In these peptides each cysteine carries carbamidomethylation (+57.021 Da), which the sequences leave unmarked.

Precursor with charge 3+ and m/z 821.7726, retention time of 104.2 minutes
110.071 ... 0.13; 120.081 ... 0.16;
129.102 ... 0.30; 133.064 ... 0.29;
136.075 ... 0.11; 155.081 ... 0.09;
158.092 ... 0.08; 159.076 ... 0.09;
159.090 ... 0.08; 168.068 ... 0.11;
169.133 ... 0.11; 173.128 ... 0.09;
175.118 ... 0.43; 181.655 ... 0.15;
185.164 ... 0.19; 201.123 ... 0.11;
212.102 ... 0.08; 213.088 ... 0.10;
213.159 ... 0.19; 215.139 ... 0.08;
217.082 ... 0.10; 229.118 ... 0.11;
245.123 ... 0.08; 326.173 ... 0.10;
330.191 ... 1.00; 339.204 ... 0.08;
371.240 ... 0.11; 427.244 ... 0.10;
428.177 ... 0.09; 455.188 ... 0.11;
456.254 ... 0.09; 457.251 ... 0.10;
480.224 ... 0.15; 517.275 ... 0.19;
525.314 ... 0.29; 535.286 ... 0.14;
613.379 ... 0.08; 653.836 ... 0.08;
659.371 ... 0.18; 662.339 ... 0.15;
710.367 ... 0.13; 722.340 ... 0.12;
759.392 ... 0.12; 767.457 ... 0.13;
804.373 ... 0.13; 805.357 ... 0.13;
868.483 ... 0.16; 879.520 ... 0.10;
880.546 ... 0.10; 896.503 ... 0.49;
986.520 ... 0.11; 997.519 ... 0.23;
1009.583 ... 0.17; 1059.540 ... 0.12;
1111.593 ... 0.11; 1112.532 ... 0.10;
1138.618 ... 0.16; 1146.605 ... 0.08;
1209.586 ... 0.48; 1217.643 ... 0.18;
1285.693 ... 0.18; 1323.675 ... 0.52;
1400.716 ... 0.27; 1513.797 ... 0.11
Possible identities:
* TGQANLVEITLPDNTPWGGKPVR: 0.90
Modifications: none
Matched intensity: 28%
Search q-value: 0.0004
Source protein: Trk system potassium uptake protein TrkA (trkA, P9WFZ3)
Protein's organism: Mycobacterium tuberculosis
Neutral mass: 2462.296 Da
Stretches of unproven order: T1-G2, Q3-L11, P12-D13, N14-T15, P16-W17, G18-K20, P21-V22
Peak assignments:
y12	1323.675
y8	896.503
y11-NH3	1209.586
y1	175.118
y12++	662.339
y13-NH3++	710.367
y10	1111.593
y3	371.240
b5-NH3	455.188
b2	159.076
internal-PDNT	428.177
y12-NH3++	653.836
y1-NH3	158.092
W immonium	159.090
y6	613.379

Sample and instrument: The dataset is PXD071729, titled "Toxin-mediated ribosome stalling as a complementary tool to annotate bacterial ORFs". The sample was prepared from Mycobacterium tuberculosis H37Rv. Enzyme: trypsin. The spectra were recorded on Orbitrap Eclipse.